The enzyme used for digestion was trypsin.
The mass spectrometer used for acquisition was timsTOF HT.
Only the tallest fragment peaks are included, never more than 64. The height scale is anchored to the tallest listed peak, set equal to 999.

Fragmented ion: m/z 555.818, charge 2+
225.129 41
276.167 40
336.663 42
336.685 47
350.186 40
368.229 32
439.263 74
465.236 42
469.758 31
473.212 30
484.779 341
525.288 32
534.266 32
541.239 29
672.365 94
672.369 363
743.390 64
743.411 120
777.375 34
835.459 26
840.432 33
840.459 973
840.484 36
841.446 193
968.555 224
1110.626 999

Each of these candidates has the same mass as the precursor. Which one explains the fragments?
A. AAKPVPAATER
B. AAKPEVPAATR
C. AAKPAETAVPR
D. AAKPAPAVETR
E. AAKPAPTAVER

Option D: AAKPAPAVETR. Matched b and y ions by option: 5 for A, 7 for B, 8 for C, 10 for D and 8 for E.

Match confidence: near certain, 99%
Assigned peaks: 276.167 (y2), 336.685 (y6++), 368.229 (b4), 439.263 (b5), 484.779 (y9++), 672.369 (y6), 743.411 (y7), 835.459 (b9), 840.459 (y8), 968.555 (y9), 1110.626 (p)